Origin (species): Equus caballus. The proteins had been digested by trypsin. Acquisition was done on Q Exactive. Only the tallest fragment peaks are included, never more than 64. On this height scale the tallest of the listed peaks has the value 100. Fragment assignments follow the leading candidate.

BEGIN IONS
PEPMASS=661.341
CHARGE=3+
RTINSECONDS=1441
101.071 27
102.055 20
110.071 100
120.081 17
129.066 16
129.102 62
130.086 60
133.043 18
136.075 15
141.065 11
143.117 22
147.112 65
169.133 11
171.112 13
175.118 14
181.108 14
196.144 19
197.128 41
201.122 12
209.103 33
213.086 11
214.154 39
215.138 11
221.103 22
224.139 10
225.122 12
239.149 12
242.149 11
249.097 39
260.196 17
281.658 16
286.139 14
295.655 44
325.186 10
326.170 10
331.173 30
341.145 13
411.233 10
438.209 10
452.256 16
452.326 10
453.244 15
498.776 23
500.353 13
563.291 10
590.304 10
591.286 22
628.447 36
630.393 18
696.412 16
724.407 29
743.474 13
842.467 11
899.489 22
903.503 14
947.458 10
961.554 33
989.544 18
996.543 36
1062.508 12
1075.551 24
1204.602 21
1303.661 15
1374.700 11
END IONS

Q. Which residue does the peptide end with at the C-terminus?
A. Lysine [K].

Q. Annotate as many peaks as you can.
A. y1 +K = 147.11; y2 +L = 260.20; y5 +VRL = 628.45; y6 +D = 743.47; y7 +C(cam) = 903.50; y7++ = 452.26; y9 +GD = 1075.55; y10 +E = 1204.60; y11 +V = 1303.66; y12 +A = 1374.70; b2 +QL = 242.15; y1-H2O = 129.10; y1-NH3 = 130.09; b2-H2O = 224.14; b2-NH3 = 225.12; b3-H2O = 325.19; b3-NH3 = 326.17; b4-H2O = 453.24; b5-H2O = 590.30; b5-NH3 = 591.29; b5-H2O++ = 295.66; b6-H2O++ = 331.17; b9-NH3 = 947.46; a1 = 101.07; a2 = 214.15; int AV-CO = 143.12; int AV = 171.11; int HA-CO = 181.11; int LT-H2O = 197.13; int HA = 209.10; int LT = 215.14; int VEG = 286.14; int TQHA = 438.21; E immonium = 102.06; H immonium = 110.07; C(cam) immonium = 133.04

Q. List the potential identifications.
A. {"QLTQHAVEGDC(cam)DVRLLK": "99%"}